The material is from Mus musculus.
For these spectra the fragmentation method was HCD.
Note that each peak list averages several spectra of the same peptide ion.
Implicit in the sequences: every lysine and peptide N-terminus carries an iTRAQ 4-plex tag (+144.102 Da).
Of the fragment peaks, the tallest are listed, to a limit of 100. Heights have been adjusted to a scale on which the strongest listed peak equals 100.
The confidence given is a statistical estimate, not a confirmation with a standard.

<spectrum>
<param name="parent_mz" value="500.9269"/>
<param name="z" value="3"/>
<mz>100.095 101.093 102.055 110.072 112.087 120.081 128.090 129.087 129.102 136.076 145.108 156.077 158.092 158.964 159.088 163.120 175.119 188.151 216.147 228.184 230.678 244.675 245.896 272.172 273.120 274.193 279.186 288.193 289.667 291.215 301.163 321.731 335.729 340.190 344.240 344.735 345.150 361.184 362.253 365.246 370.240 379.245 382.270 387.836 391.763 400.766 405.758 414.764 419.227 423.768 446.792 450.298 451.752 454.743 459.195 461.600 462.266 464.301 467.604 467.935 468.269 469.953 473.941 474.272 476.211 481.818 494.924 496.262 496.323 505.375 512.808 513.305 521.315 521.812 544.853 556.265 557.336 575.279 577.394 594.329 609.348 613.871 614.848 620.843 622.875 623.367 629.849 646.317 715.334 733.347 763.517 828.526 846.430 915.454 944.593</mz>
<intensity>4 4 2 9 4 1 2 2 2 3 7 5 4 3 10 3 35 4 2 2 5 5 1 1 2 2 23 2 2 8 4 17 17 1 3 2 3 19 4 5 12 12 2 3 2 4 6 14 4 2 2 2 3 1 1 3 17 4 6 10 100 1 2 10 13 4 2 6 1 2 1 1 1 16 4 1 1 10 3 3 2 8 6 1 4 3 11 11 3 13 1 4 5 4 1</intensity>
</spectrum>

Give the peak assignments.
  175.119 y(1) +R
  361.184 y(3) +AD
  476.211 y(4) +D
  575.279 y(5) +V
  646.317 y(6) +A
  733.347 y(7) +S
  846.430 y(8) +L
  216.147 b(1) +A
  244.675 b(2)^2 +K
  158.092 y(1)-NH3
  273.120 y(2)-NH3
  715.334 y(7)-H2O
  915.454 y(9)-H3PO4
  594.329 y(10)-H3PO4^2
  279.186 b(3)-H3PO4^2
  335.729 b(4)-H3PO4^2
  379.245 b(5)-H3PO4^2
  419.227 b(5)-H2O^2
  828.526 b(6)-H3PO4
  414.764 b(6)-H3PO4^2
  454.743 b(6)-H2O^2
  464.301 b(7)-H3PO4^2
  521.812 b(8)-H3PO4^2
  614.848 b(10)-H3PO4^2
  188.151 a(1)
  468.269 precursor-H3PO4^3
  494.924 precursor-H2O^3
  112.087 immonium R-NH3
  145.108 cleaved tag

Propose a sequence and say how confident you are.
* AKS[Phospho]LSAVDADR (0.98)

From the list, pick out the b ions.
b1 and b2.

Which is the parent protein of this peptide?
FYVE, RhoGEF and PH domain-containing protein 6 (Fgd6, Q69ZL1), residues 581 to 591.